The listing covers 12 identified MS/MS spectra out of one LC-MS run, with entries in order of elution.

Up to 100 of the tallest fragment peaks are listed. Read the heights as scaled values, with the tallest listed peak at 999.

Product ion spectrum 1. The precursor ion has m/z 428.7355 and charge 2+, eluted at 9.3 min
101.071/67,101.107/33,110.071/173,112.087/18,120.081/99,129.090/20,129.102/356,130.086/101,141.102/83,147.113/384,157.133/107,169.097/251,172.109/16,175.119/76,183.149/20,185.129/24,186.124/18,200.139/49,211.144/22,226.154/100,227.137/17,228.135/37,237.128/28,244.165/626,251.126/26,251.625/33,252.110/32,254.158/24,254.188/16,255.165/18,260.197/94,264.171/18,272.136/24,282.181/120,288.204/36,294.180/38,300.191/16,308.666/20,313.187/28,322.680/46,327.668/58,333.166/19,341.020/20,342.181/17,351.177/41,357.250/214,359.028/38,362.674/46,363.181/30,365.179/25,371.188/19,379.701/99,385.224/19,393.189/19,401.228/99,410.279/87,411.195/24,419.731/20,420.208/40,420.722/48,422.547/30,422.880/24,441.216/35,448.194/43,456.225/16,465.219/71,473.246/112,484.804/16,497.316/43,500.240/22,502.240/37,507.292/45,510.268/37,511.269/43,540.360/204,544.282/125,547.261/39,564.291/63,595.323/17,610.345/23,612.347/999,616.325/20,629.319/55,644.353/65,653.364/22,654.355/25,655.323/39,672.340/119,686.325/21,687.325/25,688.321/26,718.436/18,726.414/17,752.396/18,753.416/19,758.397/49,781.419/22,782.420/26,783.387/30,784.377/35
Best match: ALQAPNSR
Confidence in the match: 0.90
Fragment annotation:
imm(Q)	101.071
imm(R-NH3)	112.087
a2	157.133
y1	175.119
b2	185.129
y4++	237.128
b3	313.187
y6-H2O++	327.668
parent-H2O++	419.731
y4-NH3	456.225
y4	473.246
y5	544.282
b6	595.323
y6-NH3	655.323
y6	672.340

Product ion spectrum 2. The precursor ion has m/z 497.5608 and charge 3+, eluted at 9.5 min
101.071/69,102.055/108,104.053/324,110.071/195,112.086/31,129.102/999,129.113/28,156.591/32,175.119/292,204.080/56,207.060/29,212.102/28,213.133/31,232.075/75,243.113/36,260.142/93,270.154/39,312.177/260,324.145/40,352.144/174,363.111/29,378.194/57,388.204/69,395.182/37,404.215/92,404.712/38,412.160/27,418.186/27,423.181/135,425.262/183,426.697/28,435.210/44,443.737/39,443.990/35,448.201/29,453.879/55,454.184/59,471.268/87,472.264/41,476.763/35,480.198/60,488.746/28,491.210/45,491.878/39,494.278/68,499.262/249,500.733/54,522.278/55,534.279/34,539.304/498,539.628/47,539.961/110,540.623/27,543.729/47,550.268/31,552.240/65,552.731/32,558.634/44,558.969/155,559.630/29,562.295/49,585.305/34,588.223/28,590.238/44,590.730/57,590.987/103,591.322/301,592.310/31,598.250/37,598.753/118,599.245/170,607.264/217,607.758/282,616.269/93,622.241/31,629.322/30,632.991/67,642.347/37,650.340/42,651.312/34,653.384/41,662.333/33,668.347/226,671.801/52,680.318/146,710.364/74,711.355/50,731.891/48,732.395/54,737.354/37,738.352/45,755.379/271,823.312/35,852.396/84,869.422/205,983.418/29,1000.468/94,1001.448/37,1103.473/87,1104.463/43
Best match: MKQCMNSENLHR
Confidence in the match: 0.99
Fragment annotation:
imm(Q)	101.071
imm(E)	102.055
imm(M)	104.053
imm(H)	110.071
imm(R-NH3)	112.086
imm(R)	129.113
y2++	156.591
y1	175.119
internal-QC-CO	204.080
y3++	213.133
internal-QC	232.075
b2-NH3	243.113
b2	260.142
y4++	270.154
y2	312.177
y6++	378.194
b3	388.204
b7++	412.160
y3	425.262
y7-NH3++	426.697
y7++	435.210
y11+++	453.879
b4	491.210
parent-NH3+++	491.878
y8++	500.733
y4-NH3	522.278
y4	539.304
y9-NH3++	543.729
y9++	552.240
y10-H2O++	607.264
y10-NH3++	607.758
y10++	616.269
y5-H2O	650.340
y5-NH3	651.312
y5	668.347
y11-NH3++	671.801
y11++	680.318
y6-NH3	738.352
y6	755.379
y7-NH3	852.396
y7	869.422
y8	1000.468
y9	1103.473

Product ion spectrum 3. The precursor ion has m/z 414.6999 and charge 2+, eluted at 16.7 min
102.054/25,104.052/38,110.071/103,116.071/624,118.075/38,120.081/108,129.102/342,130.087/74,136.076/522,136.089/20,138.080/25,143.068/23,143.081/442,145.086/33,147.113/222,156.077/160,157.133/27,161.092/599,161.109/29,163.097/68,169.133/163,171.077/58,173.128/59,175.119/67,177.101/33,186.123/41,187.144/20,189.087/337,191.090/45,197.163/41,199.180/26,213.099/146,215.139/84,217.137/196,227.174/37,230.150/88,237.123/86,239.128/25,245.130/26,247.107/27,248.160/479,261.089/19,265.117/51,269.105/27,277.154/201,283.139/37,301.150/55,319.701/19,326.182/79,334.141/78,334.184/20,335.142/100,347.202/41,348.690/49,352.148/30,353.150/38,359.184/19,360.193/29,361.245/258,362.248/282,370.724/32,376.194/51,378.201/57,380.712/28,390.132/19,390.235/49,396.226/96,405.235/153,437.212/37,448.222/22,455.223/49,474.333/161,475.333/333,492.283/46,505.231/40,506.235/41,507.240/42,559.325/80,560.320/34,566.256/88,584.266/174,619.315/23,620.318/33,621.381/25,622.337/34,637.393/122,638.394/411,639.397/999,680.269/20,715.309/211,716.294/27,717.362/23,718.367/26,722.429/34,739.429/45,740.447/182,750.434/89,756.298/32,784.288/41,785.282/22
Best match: IMEELGH
Confidence in the match: 0.90
Fragment annotation:
imm(E)	102.054
imm(M)	104.052
imm(H)	110.071
y1	156.077
y2	213.099
a2	217.137
b2	245.130
y3	326.182
y4-H2O	437.212
y4	455.223
y5-H2O	566.256
y5	584.266
y6	715.309

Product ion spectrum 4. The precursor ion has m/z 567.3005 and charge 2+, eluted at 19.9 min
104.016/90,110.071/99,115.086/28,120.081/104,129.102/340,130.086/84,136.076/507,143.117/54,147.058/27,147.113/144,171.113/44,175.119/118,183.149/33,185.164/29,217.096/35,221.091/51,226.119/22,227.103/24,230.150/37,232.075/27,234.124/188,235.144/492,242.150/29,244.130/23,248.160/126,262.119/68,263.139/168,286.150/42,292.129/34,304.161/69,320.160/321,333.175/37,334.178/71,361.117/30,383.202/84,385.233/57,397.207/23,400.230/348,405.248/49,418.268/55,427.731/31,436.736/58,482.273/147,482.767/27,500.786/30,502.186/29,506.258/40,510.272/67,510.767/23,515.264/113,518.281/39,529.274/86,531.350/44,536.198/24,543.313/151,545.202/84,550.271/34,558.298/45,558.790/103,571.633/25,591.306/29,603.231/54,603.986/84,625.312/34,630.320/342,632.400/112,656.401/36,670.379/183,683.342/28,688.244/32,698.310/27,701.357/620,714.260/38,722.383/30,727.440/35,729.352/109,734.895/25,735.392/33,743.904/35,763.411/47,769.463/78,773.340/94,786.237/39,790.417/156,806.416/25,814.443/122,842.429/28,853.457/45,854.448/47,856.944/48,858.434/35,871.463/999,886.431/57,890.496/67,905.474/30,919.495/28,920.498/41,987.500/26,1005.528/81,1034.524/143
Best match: VYGLATEPGAR
Confidence in the match: 0.99
Fragment annotation:
imm(Y)	136.076
internal-GL-CO	143.117
internal-GL	171.113
y1	175.119
internal-YG	221.091
internal-PGA	226.119
internal-EP	227.103
a2	235.144
internal-GLA	242.150
b2	263.139
y3-NH3	286.150
b3	320.160
internal-YGL	334.178
y4-NH3	383.202
y4	400.230
y5	529.274
parent-H2O++	558.298
parent-NH3++	558.790
y6	630.320
y7-H2O	683.342
y7	701.357
y8	814.443
y9-H2O	853.457
y9	871.463
y10	1034.524

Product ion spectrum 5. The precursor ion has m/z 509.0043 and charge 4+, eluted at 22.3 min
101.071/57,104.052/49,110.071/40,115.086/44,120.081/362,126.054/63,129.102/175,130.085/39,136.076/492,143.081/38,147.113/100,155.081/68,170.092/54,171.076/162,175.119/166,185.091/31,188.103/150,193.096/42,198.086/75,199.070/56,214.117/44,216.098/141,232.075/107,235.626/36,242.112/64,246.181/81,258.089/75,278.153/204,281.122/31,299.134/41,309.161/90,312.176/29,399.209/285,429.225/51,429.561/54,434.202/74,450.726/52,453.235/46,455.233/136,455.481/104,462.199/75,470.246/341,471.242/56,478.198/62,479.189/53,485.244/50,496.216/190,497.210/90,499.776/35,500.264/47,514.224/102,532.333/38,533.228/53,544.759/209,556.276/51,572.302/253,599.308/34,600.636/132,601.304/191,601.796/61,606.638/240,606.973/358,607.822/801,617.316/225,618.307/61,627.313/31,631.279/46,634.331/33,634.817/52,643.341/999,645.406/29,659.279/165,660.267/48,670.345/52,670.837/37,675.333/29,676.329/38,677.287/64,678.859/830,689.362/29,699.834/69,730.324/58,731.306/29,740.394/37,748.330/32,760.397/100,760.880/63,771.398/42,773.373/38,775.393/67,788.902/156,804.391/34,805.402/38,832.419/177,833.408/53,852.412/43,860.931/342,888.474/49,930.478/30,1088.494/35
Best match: QSPGSGYAAAGRAEIFASHR
Confidence in the match: 0.99
Fragment annotation:
a1	101.071
imm(H)	110.071
internal-AA-CO	115.086
imm(F)	120.081
imm(Y)	136.076
internal-AA	143.081
internal-PG	155.081
y1	175.119
internal-SP	185.091
a2	188.103
b2-H2O	198.086
b2-NH3	199.070
internal-AAA	214.117
b2	216.098
y4++	235.626
internal-SPG	242.112
internal-PGSG	299.134
y5++	309.161
y2	312.176
y3	399.209
y12+++	429.225
y12+++ isotope	429.561
y18++++	455.233
y18++++ isotope	455.481
internal-PGSGY	462.199
y4	470.246
b6-H2O	496.216
b6	514.224
y10++	572.302
y5-H2O	599.308
y18+++	606.638
y18+++ isotope	606.973
y11++	607.822
y5	617.316
y12-H2O++	634.331
y12++	643.341
b7-H2O	659.279
b7-NH3	660.267
y13-NH3++	670.345
b7	677.287
y13++	678.859
b15-H2O++	699.834
b8-NH3	731.306
b8	748.330
y14++	760.397
b16-H2O++	773.373
y15++	788.902
y16++	832.419
b18-H2O++	852.412
y17++	860.931
y8	930.478

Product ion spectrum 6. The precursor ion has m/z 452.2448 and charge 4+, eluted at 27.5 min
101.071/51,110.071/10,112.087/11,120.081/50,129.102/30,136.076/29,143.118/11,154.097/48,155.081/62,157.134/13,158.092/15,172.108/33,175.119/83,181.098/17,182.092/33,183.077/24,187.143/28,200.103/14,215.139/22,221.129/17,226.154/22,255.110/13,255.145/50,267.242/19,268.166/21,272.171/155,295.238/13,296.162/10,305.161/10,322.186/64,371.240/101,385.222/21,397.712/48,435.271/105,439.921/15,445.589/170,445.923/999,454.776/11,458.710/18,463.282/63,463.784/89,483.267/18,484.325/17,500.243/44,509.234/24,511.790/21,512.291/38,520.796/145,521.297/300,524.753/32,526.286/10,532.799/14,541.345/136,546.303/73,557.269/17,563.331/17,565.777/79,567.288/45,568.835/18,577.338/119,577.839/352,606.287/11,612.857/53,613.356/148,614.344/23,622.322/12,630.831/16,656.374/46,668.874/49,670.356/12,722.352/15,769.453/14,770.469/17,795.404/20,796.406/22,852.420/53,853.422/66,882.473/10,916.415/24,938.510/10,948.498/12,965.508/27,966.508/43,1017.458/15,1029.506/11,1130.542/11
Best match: ITFSKTHEADLQLFR
Confidence in the match: 0.99
Fragment annotation:
imm(Q)	101.071
imm(H)	110.071
imm(R-NH3)	112.087
imm(F)	120.081
y1-NH3	158.092
y1	175.119
a2	187.143
b2	215.139
y2-NH3	305.161
y2	322.186
y3	435.271
y4-NH3	546.303
b10-NH3++	557.269
y4	563.331
b10++	565.777
b5	577.338
b11++	622.322
y11-H2O++	670.356
y13++	796.406
b10	1130.542
Probably co-isolated: QAIDRLDGLVPR, 3+, precursor 451.59. Ions: b2 200.103, y2 272.171, y3 371.240, y4 484.325, y5 541.345, y6 656.374, y7 769.453

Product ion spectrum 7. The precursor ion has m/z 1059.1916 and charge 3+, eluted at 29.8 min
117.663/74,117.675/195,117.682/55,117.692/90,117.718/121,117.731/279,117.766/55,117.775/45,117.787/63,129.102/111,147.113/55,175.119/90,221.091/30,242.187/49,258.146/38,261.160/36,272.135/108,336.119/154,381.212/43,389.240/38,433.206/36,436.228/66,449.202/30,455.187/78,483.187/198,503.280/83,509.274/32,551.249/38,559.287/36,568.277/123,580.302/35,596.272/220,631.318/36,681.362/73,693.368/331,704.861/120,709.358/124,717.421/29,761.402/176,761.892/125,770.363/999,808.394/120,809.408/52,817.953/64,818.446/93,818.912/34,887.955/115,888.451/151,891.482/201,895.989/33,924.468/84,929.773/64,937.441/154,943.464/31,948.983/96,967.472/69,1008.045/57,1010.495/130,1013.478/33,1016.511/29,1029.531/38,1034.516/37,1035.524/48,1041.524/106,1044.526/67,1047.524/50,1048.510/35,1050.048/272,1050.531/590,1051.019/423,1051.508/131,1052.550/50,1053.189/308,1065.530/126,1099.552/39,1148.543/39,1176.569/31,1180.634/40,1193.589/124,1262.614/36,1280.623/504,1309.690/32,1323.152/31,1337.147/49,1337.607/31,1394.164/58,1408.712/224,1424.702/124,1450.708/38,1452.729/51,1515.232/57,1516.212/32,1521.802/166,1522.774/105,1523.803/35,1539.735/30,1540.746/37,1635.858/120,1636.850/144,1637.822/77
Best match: RDGRYIEQVGSYDPMKEGVNYTIDLEK
Confidence in the match: 0.90
Fragment annotation:
y1-H2O	129.102
y1	147.113
y2-H2O	258.146
b2	272.135
b6++	381.212
y3	389.240
b9++	559.287
b11++	631.318
y12++	704.861
b6	761.402
b13++	770.363
y14++	818.912
parent-H2O+++	1053.189
b9-H2O	1099.552
y11-H2O	1262.614
y11	1280.623
y23-H2O++	1337.147
y23-NH3++	1337.607
b24++	1394.164
y12	1408.712
b12	1424.702
b25++	1450.708
y25++	1452.729
b26++	1515.232
y13-NH3	1522.774
b13	1539.735
b13 isotope	1540.746
y14	1636.850

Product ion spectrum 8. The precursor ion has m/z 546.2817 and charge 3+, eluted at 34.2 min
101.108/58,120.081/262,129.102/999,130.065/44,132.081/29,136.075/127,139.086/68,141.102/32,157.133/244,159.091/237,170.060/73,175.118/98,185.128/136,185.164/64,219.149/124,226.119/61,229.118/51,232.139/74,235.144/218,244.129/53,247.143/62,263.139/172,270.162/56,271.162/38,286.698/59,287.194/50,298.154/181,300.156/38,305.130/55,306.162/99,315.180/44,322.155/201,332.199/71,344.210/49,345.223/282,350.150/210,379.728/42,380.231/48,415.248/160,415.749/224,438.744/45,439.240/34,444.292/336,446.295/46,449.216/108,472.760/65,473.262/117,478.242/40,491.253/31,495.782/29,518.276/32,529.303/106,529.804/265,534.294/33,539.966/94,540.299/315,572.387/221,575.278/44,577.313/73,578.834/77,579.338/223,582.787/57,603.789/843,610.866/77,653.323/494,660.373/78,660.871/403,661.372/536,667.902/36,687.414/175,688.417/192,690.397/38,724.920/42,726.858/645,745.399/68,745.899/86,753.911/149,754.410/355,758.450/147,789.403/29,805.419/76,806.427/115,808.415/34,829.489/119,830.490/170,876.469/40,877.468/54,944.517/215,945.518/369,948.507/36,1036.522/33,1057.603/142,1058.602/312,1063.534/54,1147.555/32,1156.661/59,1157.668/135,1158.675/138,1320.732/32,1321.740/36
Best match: ALFVGMEQAVREMR
Confidence in the match: 0.90
Fragment annotation:
imm(F)	120.081
a2	157.133
y1	175.118
b2	185.128
y2	306.162
b3	332.199
y9++	575.278
y10++	603.789
y11++	653.323
y12++	726.858
Probably co-isolated: KWYVIDAADKVLGR, 3+, precursor 545.31. Ions: y2 232.139, b2 315.180, y3 345.223, y4 444.292, b3 478.242, y5 572.387, b4 577.313, y6 687.414, b5 690.397, y7 758.450, b6 805.419, y8 829.489, y9 944.517, y10 1057.603, y11 1156.661

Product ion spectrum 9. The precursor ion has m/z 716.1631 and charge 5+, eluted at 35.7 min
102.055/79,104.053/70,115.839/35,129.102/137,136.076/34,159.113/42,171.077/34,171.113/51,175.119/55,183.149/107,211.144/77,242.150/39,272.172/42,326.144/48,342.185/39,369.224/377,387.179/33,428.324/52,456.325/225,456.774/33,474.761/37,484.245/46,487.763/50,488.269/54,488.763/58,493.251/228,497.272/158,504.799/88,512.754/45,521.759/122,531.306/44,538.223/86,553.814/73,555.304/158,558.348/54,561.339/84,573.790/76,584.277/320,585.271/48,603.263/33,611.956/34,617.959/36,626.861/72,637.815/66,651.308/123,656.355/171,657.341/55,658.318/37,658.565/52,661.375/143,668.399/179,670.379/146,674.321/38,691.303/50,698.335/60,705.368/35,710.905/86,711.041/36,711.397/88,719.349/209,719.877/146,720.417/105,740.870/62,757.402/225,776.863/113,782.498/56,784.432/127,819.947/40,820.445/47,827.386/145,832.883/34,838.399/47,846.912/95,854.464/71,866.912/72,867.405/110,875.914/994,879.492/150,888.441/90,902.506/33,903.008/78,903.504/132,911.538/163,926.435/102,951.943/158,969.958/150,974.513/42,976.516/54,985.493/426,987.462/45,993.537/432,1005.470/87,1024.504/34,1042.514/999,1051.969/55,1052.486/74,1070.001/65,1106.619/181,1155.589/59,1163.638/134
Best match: KAKPIMLEPIMSVEASTPTDYQGDIMGDLNRR
Confidence in the match: 0.99
Fragment annotation:
imm(E)	102.055
imm(M)	104.053
imm(Y)	136.076
y1	175.119
internal-PIM	342.185
y8++	487.763
y8++ isotope	488.269
b9++	504.799
y4	558.348
b10++	561.339
y10++	573.790
y15+++	584.277
y16+++	617.959
b11++	626.861
y11++	637.815
y5-NH3	656.355
b12-H2O++	661.375
b12++	670.379
b13-H2O++	710.905
b13-NH3++	711.397
y12++	719.349
y13++	776.863
b7	782.498
b14++	784.432
b15++	819.947
b15++ isotope	820.445
y14++	827.386
b16-H2O++	854.464
y15-H2O++	866.912
y15-NH3++	867.405
y15++	875.914
b8	911.538
y16++	926.435
y17++	969.958
y8	974.513
y18++	1005.470
y19++	1070.001
Probably co-isolated: KITIPDPNNIGPMTTWPPR, 3+, precursor 716.71. Ions: y2 272.172, y3 369.224, y4 555.304, b6 668.399, y6 757.402, b8 879.492, y7 888.441, y8 985.493, b9 993.537, y9 1042.514, b10 1106.619, b11 1163.638

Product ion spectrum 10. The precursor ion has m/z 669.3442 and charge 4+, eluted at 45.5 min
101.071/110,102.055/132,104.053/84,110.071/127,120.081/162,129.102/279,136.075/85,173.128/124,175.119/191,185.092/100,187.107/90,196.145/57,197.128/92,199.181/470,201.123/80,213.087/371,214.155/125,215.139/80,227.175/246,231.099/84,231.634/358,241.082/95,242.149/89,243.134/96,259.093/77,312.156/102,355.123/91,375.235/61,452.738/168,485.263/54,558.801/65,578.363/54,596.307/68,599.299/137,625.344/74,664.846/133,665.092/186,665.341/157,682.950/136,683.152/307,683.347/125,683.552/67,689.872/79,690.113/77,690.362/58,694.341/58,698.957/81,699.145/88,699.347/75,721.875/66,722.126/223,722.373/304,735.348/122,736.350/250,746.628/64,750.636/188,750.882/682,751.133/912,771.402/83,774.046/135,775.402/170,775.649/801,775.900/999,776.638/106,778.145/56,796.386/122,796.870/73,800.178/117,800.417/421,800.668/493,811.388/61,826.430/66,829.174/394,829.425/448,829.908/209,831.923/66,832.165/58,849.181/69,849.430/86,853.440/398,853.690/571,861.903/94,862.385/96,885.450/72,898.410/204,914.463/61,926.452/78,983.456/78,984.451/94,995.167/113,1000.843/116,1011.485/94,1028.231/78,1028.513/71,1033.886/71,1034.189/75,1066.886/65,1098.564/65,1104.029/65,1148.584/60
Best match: QIILGAIDKMWQEHLYNMDSLR
Confidence in the match: 0.90
Fragment annotation:
a1	101.071
imm(E)	102.055
imm(M)	104.053
imm(H)	110.071
imm(Y)	136.075
y1	175.119
a2	214.155
b2	242.149
y3	375.235
b6-H2O	578.363
parent-H2O++++	664.846
parent-NH3++++	665.092
parent-NH3++++ isotope	665.341
y6	735.348
y18+++	736.350
y19+++	774.046
b20+++	796.386
y21+++	849.430
y13++	861.903
y7	898.410
y15++	983.456
y8	1011.485
y18++	1104.029

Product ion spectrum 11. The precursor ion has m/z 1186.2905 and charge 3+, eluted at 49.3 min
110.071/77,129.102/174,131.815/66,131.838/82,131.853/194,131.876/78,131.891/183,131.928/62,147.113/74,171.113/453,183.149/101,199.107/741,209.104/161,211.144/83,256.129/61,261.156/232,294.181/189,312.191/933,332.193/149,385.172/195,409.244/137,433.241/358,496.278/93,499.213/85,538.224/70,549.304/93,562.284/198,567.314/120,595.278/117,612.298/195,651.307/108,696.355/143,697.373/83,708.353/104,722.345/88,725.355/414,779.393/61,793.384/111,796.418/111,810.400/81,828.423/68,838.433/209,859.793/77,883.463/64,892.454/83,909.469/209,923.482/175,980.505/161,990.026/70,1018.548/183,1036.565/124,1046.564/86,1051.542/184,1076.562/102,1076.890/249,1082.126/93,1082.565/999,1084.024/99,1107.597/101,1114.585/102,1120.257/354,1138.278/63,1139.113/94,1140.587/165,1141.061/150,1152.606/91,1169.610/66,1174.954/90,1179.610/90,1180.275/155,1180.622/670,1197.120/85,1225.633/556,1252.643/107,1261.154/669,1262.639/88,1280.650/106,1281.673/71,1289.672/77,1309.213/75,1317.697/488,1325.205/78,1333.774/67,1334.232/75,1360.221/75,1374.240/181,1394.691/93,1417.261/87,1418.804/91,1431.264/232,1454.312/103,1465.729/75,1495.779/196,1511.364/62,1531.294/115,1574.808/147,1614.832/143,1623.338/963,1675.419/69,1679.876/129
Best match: TPLPSAENLLAGLDESRITLANTQAAALYETANK
Confidence in the match: 0.99
Fragment annotation:
y1-H2O	129.102
y1	147.113
a2	171.113
internal-PL-CO	183.149
b2	199.107
internal-PL	211.144
internal-PSA	256.129
y2	261.156
b3-H2O	294.181
b3	312.191
y3	332.193
internal-PSAE	385.172
b4	409.244
y4	433.241
b5	496.278
internal-PSAEN	499.213
b6-H2O	549.304
y5	562.284
b6	567.314
internal-PSAENL	612.298
b7	696.355
y6	725.355
b8-NH3	793.384
b8	810.400
y7	838.433
y8	909.469
b9	923.482
y9	980.505
b19++	990.026
y19++	1018.548
b10	1036.565
b20++	1046.564
y10	1051.542
y31+++	1082.565
b11	1107.597
y32+++	1120.257
b22++	1139.113
y21++	1140.587
y33+++	1152.606
y11	1179.610
parent-H2O+++	1180.275
parent-NH3+++	1180.622
y22++	1197.120
y23++	1225.633
y24-NH3++	1252.643
y24++	1261.154
y12-H2O	1262.639
y12	1280.650
y25++	1317.697
b27++	1360.221
y26++	1374.240
y13	1394.691
y27++	1431.264
y14	1465.729
y28++	1495.779
y29++	1531.294
y30++	1574.808
y31-NH3++	1614.832
y31++	1623.338
y16	1679.876
Probably co-isolated: HAEEALAAVLESIKEGVKESGKVQIIGFGTFATK, 3+, precursor 1186.65. Ions: b2 209.104, b5 538.224, b6 651.307, b7 722.345, y8 828.423, b9 892.454

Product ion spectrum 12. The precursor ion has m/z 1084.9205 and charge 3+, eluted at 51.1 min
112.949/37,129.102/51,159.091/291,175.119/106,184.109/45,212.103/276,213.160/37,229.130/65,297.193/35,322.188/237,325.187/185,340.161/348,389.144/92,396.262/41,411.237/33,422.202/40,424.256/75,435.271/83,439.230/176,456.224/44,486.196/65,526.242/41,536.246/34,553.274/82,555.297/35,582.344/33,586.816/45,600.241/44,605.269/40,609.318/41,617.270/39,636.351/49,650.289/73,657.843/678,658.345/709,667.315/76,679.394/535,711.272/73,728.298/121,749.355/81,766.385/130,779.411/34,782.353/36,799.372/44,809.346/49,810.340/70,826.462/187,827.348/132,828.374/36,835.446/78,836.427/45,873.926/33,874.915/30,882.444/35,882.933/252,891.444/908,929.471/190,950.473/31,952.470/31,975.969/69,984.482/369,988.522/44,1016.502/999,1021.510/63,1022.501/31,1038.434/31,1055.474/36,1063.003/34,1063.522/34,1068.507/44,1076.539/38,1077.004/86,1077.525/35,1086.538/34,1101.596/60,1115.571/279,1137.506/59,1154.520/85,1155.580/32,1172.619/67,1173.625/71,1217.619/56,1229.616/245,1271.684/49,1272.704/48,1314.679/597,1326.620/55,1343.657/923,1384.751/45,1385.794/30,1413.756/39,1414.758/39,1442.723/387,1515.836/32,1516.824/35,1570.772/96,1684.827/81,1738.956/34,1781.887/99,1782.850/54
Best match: LVAPLSSASFAGAVIMPNLVPPVADAGAVQAYR
Confidence in the match: 0.90
Fragment annotation:
y1	175.119
b2	213.160
y12++	609.318
y5	636.351
y13++	657.843
y13++ isotope	658.345
b9	826.462
y8	835.446
y9	950.473
y10	1021.510
b12	1101.596
b13	1172.619
b13 isotope	1173.625
y12	1217.619
b14	1271.684
y13	1314.679
y14	1413.756
y14 isotope	1414.758
b16	1515.836
Probably co-isolated: SDWPNQVNNVSCFPFIFR, 2+, precursor 1085.51. Ions: y2 322.188, b3 389.144, y3 435.271, b4 486.196, y4 582.344, b5 600.241, y5 679.394, b6 728.298, y7 929.471, y8 1016.502, y9 1115.571, b10 1154.520, y10 1229.616, y11 1343.657, y12 1442.723, y14 1684.827, y15 1781.887

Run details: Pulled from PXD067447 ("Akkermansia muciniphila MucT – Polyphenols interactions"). Organism(s): Akkermansia muciniphila ATCC BAA-835. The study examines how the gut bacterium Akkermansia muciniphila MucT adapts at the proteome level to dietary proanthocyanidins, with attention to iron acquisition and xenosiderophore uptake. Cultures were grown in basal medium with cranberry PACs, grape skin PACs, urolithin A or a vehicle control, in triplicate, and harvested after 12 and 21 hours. Conditions of this sample: strain: MucT (ATCC BAA-835); material: cells; medium: basal medium; treatment: vehicle control; time: 21 h. The proteins had been digested by trypsin. Spectra were acquired by HCD fragmentation; the instrument was Orbitrap Exploris 480.